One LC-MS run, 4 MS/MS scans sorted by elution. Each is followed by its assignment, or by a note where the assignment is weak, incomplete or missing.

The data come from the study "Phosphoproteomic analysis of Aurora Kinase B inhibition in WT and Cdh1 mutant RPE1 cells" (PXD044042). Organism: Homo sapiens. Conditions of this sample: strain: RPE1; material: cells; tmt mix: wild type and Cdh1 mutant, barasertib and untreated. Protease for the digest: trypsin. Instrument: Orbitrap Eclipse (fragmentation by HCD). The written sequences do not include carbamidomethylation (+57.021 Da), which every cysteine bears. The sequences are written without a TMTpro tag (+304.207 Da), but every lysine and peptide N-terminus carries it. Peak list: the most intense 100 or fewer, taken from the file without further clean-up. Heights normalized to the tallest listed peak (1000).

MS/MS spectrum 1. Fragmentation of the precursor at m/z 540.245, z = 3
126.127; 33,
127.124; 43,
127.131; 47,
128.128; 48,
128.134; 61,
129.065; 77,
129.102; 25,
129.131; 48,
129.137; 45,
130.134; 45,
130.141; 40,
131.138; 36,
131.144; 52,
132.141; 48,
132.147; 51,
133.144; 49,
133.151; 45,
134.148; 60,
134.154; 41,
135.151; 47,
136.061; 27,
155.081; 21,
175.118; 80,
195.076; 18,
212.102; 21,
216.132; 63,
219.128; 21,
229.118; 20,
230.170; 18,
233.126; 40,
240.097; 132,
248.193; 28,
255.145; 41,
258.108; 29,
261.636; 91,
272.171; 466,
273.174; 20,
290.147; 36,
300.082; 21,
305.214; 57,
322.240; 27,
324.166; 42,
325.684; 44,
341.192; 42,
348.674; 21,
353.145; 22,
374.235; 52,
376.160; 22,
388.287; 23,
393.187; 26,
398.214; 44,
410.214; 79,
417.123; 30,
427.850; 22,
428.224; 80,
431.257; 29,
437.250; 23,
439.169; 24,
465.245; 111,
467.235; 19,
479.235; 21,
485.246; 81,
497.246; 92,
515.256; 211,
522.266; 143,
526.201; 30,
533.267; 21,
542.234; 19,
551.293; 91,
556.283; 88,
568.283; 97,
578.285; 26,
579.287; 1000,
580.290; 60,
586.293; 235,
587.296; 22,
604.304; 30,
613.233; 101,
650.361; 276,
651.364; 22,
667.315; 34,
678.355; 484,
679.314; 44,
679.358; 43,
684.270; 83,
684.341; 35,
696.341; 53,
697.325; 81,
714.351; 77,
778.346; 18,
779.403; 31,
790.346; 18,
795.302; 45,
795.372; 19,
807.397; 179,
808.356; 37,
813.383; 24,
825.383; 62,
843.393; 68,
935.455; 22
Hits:
  CGGVEQASSS(+79.97)PR [0.99]
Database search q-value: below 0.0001
Source protein: Zinc finger MYM-type protein 4 (ZMYM4, Q5VZL5)
Fragment ions:
m/z 579.287: b3
m/z 678.355: b4
m/z 272.171: y2
m/z 650.361: a4
m/z 586.293: y6-98
m/z 515.256: y5-98
m/z 807.397: b5
m/z 522.266: b2
m/z 240.097: EQ-18 internal
m/z 465.245: b1
m/z 613.233: y5
m/z 551.293: a3
m/z 684.270: y6
m/z 428.224: y4-98
m/z 175.118: y1
m/z 714.351: y7-98
m/z 843.393: y8-98
m/z 128.134: tag reporter
m/z 580.290: b3 isotope
m/z 134.148: tag reporter
m/z 305.214: cleaved tag
m/z 131.144: tag reporter
m/z 132.147: tag reporter
m/z 133.144: tag reporter
m/z 129.131: tag reporter
m/z 128.128: tag reporter
m/z 132.141: tag reporter
m/z 127.131: tag reporter
m/z 135.151: tag reporter
m/z 130.134: tag reporter
m/z 795.302: y7-17
m/z 129.137: tag reporter
m/z 133.151: tag reporter
m/z 127.124: tag reporter
m/z 679.358: b4 isotope
m/z 341.192: y3-98
m/z 255.145: y2-17
m/z 134.154: tag reporter
m/z 130.141: tag reporter
m/z 131.138: tag reporter
m/z 126.127: tag reporter
m/z 779.403: a5
m/z 526.201: y4
m/z 258.108: EQ internal
m/z 439.169: y3
m/z 437.250: a1
m/z 587.296: y6-98 isotope
m/z 651.364: a4 isotope
m/z 935.455: b6
m/z 229.118: VE internal
m/z 273.174: y2 isotope

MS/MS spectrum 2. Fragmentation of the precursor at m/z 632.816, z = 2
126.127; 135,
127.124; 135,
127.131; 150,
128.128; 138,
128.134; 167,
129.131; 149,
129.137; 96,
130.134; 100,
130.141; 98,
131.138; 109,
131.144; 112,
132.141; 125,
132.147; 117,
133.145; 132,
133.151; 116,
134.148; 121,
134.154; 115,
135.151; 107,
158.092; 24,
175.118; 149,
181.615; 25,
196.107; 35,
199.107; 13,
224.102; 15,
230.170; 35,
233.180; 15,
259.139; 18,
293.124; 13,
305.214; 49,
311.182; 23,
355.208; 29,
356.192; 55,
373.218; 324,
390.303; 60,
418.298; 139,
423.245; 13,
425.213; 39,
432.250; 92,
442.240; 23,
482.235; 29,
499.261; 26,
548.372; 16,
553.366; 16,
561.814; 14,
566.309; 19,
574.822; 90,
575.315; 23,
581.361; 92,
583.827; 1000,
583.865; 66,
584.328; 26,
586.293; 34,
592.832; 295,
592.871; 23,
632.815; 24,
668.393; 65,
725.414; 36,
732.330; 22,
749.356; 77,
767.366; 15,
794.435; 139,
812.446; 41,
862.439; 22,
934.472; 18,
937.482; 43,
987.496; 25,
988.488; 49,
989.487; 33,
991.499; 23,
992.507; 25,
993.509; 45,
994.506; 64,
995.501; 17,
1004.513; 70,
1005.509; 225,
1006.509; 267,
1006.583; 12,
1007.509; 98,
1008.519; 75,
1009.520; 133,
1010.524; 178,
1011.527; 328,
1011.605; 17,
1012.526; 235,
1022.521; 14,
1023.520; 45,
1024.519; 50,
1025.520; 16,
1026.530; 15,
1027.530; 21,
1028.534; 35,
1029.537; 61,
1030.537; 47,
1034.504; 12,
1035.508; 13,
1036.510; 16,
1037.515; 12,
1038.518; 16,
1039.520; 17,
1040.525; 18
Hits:
  LYSGS(+79.97)PTR [0.99]
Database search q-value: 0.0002
Source protein: GATOR2 complex protein WDR59 (WDR59, Q6PJI9)
Fragment ions:
m/z 583.827: precursor-98^2
m/z 373.218: y3
m/z 128.134: tag reporter
m/z 127.131: tag reporter
m/z 129.131: tag reporter
m/z 175.118: y1
m/z 418.298: b1
m/z 794.435: b5-98
m/z 128.128: tag reporter
m/z 127.124: tag reporter
m/z 126.127: tag reporter
m/z 133.145: tag reporter
m/z 132.141: tag reporter
m/z 134.148: tag reporter
m/z 132.147: tag reporter
m/z 133.151: tag reporter
m/z 134.154: tag reporter
m/z 131.144: tag reporter
m/z 131.138: tag reporter
m/z 135.151: tag reporter
m/z 130.134: tag reporter
m/z 130.141: tag reporter
m/z 129.137: tag reporter
m/z 581.361: b2
m/z 749.356: y7-98
m/z 668.393: b3
m/z 390.303: a1
m/z 356.192: y3-17
m/z 305.214: cleaved tag
m/z 725.414: b4
m/z 586.293: y6-98
m/z 355.208: y3-18
m/z 584.328: precursor-98^2 isotope
m/z 499.261: y5-98
m/z 158.092: y1-17
m/z 632.815: precursor^2
m/z 442.240: y4-98
m/z 259.139: y2-17
m/z 553.366: a2
m/z 199.107: PT internal

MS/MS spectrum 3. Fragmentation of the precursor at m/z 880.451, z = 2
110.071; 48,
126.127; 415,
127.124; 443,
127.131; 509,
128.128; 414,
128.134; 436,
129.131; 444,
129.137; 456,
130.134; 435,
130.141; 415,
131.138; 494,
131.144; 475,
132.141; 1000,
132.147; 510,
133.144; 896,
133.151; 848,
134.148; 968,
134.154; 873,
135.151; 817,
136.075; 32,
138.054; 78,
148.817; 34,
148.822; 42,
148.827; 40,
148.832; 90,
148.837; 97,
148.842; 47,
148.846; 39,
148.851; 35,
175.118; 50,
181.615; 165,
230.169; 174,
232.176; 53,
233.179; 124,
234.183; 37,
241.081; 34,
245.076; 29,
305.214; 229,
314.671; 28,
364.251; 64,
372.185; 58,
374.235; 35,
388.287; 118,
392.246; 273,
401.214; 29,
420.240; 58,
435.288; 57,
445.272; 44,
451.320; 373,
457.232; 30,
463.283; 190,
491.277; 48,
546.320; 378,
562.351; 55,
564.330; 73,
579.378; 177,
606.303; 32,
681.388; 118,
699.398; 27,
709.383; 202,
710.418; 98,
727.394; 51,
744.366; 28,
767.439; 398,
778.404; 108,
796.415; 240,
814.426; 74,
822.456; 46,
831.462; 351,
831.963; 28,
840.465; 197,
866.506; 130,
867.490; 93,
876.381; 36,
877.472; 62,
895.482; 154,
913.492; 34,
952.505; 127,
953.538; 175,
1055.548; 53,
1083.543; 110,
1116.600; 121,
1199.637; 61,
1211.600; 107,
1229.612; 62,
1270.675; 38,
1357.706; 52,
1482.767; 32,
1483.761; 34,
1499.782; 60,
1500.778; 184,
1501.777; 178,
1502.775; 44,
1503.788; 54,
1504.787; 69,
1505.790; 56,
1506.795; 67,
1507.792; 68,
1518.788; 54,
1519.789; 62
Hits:
  SATYS(+79.97)VGMQK [0.65]
  SAT(+79.97)YSVGMQK [0.30]
Same sequence; the site is what is uncertain.
Fragment ions for the first candidate:
m/z 132.141: tag reporter
m/z 134.148: tag reporter
m/z 133.144: tag reporter
m/z 134.154: tag reporter
m/z 133.151: tag reporter
m/z 135.151: tag reporter
m/z 132.147: tag reporter
m/z 127.131: tag reporter
m/z 131.138: tag reporter
m/z 131.144: tag reporter
m/z 129.137: tag reporter
m/z 129.131: tag reporter
m/z 127.124: tag reporter
m/z 128.134: tag reporter
m/z 130.134: tag reporter
m/z 126.127: tag reporter
m/z 130.141: tag reporter
m/z 128.128: tag reporter
m/z 767.439: y4
m/z 546.320: b3-18
m/z 451.320: y1
m/z 831.462: precursor-98^2
m/z 392.246: b1
m/z 796.415: b5-98
m/z 305.214: cleaved tag
m/z 709.383: b4-18
m/z 463.283: b2
m/z 579.378: y2
m/z 895.482: b6-98
m/z 866.506: y5
m/z 952.505: b7-98
m/z 1083.543: b8-98
m/z 1211.600: b9-98
m/z 710.418: y3
m/z 564.330: b3
m/z 364.251: a1
m/z 1199.637: y8-98
m/z 435.288: a2
m/z 562.351: y2-17
m/z 727.394: b4
m/z 445.272: b2-18
m/z 1270.675: y9-98
m/z 876.381: b5-18
m/z 136.075: imm(Y)
m/z 831.963: precursor-98^2 isotope
m/z 699.398: a4

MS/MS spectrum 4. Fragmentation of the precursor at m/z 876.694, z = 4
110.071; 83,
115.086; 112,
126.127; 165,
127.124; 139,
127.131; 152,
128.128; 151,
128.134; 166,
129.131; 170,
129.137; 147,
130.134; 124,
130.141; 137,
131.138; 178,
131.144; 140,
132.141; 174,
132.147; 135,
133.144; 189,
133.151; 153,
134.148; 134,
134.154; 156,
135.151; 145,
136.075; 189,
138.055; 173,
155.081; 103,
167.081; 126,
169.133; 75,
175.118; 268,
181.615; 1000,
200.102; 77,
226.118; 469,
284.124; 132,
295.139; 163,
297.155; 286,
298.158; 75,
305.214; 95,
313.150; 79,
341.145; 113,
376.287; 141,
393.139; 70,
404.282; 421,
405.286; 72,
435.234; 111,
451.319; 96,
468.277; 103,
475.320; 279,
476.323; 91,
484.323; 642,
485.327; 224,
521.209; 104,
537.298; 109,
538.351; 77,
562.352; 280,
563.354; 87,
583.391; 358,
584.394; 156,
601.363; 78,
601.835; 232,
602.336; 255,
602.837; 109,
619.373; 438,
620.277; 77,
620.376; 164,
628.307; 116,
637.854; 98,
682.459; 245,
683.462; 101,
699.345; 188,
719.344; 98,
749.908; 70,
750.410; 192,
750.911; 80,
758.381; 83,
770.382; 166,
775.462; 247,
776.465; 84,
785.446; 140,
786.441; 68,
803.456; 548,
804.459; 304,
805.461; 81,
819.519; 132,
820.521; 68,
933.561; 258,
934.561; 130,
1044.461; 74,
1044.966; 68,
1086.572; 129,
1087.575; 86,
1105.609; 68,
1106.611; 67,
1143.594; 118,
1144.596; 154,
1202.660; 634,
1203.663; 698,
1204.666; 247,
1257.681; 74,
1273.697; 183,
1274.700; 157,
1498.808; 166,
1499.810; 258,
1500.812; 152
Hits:
  VASGPSPGEGIS(+79.97)PQSAQAPQAPGDNHVVPVLR [0.90]
  VASGPSPGEGISPQS(+79.97)AQAPQAPGDNHVVPVLR [0.05]
Same sequence; the site is what is uncertain.
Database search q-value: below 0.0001
Source protein: Major vault protein (MVP, Q14764)
Fragment ions for the first candidate:
m/z 1203.663: y11 isotope
m/z 484.323: y4
m/z 1202.660: y11
m/z 803.456: b6
m/z 226.118: PQ internal
m/z 619.373: b4
m/z 404.282: b1
m/z 583.391: y5
m/z 804.459: b6 isotope
m/z 297.155: QAP internal
m/z 562.352: b3
m/z 475.320: b2
m/z 175.118: y1
m/z 933.561: y8
m/z 1499.810: y14 isotope
m/z 602.336: y11^2 isotope
m/z 775.462: a6
m/z 1204.666: y11 2nd isotope
m/z 682.459: y6
m/z 601.835: y11^2
m/z 485.327: y4 isotope
m/z 133.144: tag reporter
m/z 1273.697: y12
m/z 131.138: tag reporter
m/z 132.141: tag reporter
m/z 129.131: tag reporter
m/z 128.134: tag reporter
m/z 1498.808: y14
m/z 126.127: tag reporter
m/z 620.376: b4 isotope
m/z 295.139: PQS-18 internal
m/z 1274.700: y12 isotope
m/z 134.154: tag reporter
m/z 584.394: y5 isotope
m/z 1144.596: b10 isotope
m/z 133.151: tag reporter
m/z 1500.812: y14 2nd isotope
m/z 127.131: tag reporter
m/z 128.128: tag reporter
m/z 129.137: tag reporter
m/z 135.151: tag reporter
m/z 376.287: a1
m/z 785.446: b6-18
m/z 131.144: tag reporter
m/z 127.124: tag reporter
m/z 130.141: tag reporter
m/z 132.147: tag reporter
m/z 134.148: tag reporter
m/z 819.519: y7
m/z 284.124: PGE internal
m/z 934.561: y8 isotope
m/z 1086.572: b9
m/z 130.134: tag reporter
m/z 1143.594: b10
m/z 341.145: PGEG internal
m/z 602.837: y11^2 2nd isotope
m/z 521.209: PGDNH internal
m/z 155.081: GP internal
m/z 683.462: y6 isotope
m/z 305.214: cleaved tag
m/z 476.323: b2 isotope
m/z 563.354: b3 isotope
m/z 1087.575: b9 isotope
m/z 776.465: a6 isotope
m/z 110.071: imm(H)
m/z 805.461: b6 2nd isotope
m/z 313.150: PQS internal
m/z 601.363: b4-18
m/z 620.277: PGDNHV internal
m/z 200.102: AQ internal
m/z 298.158: QAP internal isotope
m/z 405.286: b1 isotope
m/z 749.908: y14^2
m/z 1105.609: y10
m/z 820.521: y7 isotope
m/z 1106.611: y10 isotope